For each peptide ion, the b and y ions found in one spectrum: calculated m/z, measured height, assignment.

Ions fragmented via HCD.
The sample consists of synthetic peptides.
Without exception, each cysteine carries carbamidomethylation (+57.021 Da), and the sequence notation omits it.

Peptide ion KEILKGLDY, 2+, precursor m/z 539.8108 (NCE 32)
182.081 44 y1
258.145 27 b2
297.108 73 y2
371.229 29 b3
449.274 27 b8++
484.313 32 b4
595.309 85 y5
612.408 20 b5
669.429 12 b6
708.393 66 y6
782.513 22 b7
821.477 100 y7
897.540 20 b8
950.519 85 y8

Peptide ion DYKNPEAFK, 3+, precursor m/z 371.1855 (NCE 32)
147.113 100 y1
261.121 3 b4++
279.098 6 b2
294.181 51 y2
296.160 44 y5++
365.218 65 y3
407.193 10 b3
417.229 9 y7++
494.261 26 y4
521.235 49 b4
591.314 39 y5
705.357 16 y6

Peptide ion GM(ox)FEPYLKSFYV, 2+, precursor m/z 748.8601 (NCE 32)
118.086 7 y1
205.064 100 b2
281.150 36 y2
352.133 52 b3
428.218 2 y3
481.175 18 b4
508.776 11 y8++
515.250 1 y4
643.345 32 y5
741.291 3 b6
756.429 15 y6
854.375 9 b7
919.492 5 y7
982.470 2 b8
1016.545 60 y8
1069.502 6 b9
1145.588 4 y9
1216.571 9 b10
1292.656 4 y10
1379.634 1 b11

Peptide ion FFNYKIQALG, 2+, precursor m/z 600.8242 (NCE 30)
189.123 60 y2
260.160 12 y3
295.144 76 b2
388.219 7 y4
409.187 43 b3
471.248 22 b7++
506.766 14 b8++
572.250 17 b4
629.398 24 y6
792.461 26 y7
813.429 22 b6
906.504 72 y8
941.488 16 b7
1012.525 100 b8
1053.573 10 y9

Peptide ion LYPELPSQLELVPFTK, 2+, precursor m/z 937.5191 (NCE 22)
277.155 5 b2
492.282 20 y4
503.250 5 b4
616.334 14 b5
629.856 2 y11++
686.398 4 y12++
799.445 100 y14++
800.419 4 b7
880.977 3 y15++
928.477 6 b8
1161.651 2 y10
1258.704 31 y11
1371.788 3 y12
1382.757 4 b12
1597.884 6 y14

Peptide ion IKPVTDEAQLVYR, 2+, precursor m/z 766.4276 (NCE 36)
175.119 13 y1
242.186 5 b2
338.182 7 y2
437.251 5 y3
550.335 5 y4
645.838 8 y11++
678.393 9 y5
709.886 6 y12++
749.430 21 y6
878.473 31 y7
993.500 23 y8
1094.548 99 y9
1193.616 26 y10
1290.669 100 y11